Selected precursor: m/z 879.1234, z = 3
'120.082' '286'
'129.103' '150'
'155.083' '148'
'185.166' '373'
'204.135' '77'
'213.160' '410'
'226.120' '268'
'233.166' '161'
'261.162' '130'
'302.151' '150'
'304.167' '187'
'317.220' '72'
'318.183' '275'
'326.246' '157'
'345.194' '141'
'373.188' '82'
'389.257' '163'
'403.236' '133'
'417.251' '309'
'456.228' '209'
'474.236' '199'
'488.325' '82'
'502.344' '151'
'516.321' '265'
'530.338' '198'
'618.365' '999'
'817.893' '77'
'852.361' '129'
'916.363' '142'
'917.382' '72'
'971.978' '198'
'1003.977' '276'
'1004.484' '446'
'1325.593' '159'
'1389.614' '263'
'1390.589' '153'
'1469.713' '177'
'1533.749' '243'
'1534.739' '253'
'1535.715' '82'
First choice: VILFGVPGAFTPTC(+57.02)SM(+15.99)SHVPGFIGK
Estimated probability: 0.90
Error: +5.5 ppm
Observed mass: 2634.348 Da
Stretches of unproven order: V1-I2, F4-G5, P7-F10, P12-V19, G21-F22, G24-K25
Fragment ions:
120.082: imm(F)
129.103: y1-H2O
185.166: a2
204.135: y2
213.160: b2
226.120: int(PGA)
261.162: y5++
302.151: int(PGF)
304.167: int(FGV)
317.220: y3
318.183: int(LFG)
326.246: b3
373.188: int(PGAF)
417.251: int(LFGV)
474.236: int(PGAFT)
502.344: a5
530.338: b5
618.365: y6
817.893: y15++
971.978: y19-CH4SO++
1003.977: y19++
1004.484: y19++ M+1
1533.749: y14

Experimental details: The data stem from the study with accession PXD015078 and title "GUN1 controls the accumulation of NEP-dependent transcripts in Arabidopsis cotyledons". The sample was sourced from Arabidopsis thaliana. Sample details: strain: Col-0; genotype: wild type; material: seedlings (cotyledons); treatment: none (no lincomycin); time: 6 days after sowing; extract: soluble protein fraction. Digested with trypsin. Spectra were acquired on Q Exactive.